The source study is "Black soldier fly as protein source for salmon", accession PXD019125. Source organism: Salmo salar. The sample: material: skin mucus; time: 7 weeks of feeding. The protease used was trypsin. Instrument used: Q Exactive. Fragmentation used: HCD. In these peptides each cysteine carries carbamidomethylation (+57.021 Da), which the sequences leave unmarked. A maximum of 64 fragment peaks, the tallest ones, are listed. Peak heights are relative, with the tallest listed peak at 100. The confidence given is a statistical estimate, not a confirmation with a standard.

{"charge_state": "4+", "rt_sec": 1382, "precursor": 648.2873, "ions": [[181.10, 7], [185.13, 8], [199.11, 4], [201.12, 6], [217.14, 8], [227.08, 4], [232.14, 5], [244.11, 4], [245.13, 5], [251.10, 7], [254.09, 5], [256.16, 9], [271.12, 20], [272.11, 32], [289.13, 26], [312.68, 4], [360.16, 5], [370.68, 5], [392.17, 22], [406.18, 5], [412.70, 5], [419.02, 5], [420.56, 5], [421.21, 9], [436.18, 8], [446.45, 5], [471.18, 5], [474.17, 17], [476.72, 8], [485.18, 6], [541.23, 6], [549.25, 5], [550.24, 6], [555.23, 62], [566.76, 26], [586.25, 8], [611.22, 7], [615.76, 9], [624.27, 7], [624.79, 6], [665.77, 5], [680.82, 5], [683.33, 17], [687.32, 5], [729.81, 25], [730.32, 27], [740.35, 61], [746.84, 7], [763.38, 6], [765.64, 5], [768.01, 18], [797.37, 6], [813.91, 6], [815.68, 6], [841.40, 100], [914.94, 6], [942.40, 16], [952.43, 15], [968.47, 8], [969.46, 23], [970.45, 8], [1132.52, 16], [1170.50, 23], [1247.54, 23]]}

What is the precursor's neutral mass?
Taking the proton mass 1.00728 off the m/z and then multiplying by 4 gives 2589.120 Da.

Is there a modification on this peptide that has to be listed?
No, nothing to report.

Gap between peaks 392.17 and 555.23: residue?
Subtraction gives 163.06, which matches the residue mass of tyrosine (Y) (163.06).

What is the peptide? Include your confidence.
KCPTCDHSLMLDYQTGKYCGR
Reliability: confident, 99%
Not ruled out: none

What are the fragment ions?
181.10 internal PT-H2O, 199.11 internal PT, 201.12 internal SL, 217.14 internal LM-CO, 232.14 y2, 245.13 internal LM, 271.12 b2-H2O, 272.11 b2-NH3, 289.13 b2, 360.16 internal MLD, 370.68 y6++, 392.17 y3, 412.70 y7-NH3++, 421.21 y7++, 474.17 internal PTCD, 476.72 y8-NH3++, 485.18 b8-NH3++, 541.23 b13+++, 550.24 b9++, 555.23 y4, 566.76 y9++, 611.22 internal PTCDH, 615.76 b10++, 624.27 y10++, 680.82 y11++, 683.33 y5, 729.81 b12++, 730.32 b12++ isotope, 740.35 y6, 768.01 y19+++, 841.40 y7, 914.94 y15++, 952.43 y8-NH3, 969.46 y8, 1132.52 y9, 1247.54 y10

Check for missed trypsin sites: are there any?
2, namely after K1 and K17.